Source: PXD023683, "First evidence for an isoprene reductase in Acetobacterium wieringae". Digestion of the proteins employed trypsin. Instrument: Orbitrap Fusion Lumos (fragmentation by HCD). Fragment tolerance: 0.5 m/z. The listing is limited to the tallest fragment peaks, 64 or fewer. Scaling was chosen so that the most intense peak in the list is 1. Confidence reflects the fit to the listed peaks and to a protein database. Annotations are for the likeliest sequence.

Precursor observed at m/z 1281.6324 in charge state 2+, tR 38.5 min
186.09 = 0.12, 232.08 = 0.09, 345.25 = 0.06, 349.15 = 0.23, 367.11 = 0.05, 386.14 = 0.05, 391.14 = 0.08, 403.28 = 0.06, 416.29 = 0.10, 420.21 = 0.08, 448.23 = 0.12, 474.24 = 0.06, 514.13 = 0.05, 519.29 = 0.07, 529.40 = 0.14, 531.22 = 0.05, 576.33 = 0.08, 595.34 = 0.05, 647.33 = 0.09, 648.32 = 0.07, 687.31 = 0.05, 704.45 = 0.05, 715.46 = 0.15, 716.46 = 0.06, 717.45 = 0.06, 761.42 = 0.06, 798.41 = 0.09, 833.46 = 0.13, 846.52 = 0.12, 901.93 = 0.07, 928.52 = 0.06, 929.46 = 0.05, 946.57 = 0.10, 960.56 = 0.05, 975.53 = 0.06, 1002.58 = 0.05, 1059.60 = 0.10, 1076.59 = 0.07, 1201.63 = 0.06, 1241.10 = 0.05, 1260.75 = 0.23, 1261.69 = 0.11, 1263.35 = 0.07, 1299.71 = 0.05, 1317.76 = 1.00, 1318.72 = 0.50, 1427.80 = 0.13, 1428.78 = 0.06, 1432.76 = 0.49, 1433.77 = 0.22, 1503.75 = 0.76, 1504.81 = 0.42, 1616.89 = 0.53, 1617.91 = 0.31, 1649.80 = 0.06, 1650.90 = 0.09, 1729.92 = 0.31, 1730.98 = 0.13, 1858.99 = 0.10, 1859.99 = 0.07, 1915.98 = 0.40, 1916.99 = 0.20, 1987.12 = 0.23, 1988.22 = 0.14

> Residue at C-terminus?
R (arginine).

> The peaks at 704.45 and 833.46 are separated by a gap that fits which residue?
The gap is 129.01, which matches glutamate (E), residue mass 129.04.

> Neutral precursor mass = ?
The calculation (m/z − 1.00728) × 2 returns 2561.250 Da.

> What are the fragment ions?
y2 +GR (232.08); y3 +L (345.25); y4 +A (416.29); y5 +L (529.40); y7 +GE (715.46); y8 +M (846.52); y9 +E (975.53); y10 +T (1076.59); y12 +PS (1260.75); y13 +G (1317.76); y14 +D (1432.76); y15 +A (1503.75); y16 +I (1616.89); y17 +I (1729.92); y18 +E (1858.99); y19 +G (1915.98); y20 +A (1987.12); b2 +GQ (186.09); b3 +Y (349.15); b4 +V (448.23); b5 +Q (576.33); b6 +A (647.33); b7 +G (704.45); b8 +E (833.46); b9 +I (946.57); b10 +I (1059.60); y13-H2O (1299.71); b7-NH3 (687.31); b9-H2O (928.52); a4 (420.21); y7 13C (716.46); y12 13C (1261.69); y13 13C (1318.72); y14 13C (1433.77); y15 13C (1504.81); y16 13C (1617.91); y17 13C (1730.98); y18 13C (1859.99); y19 13C (1916.99); y20 13C (1988.22)

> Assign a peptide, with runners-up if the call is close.
GQYVQAGEIIADGPSTEMGELALGR - very strong

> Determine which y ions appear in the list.
y2, y3, y4, y5, y7, y8, y9, y10, y12, y13, y14, y15, y16, y17, y18, y19 and y20.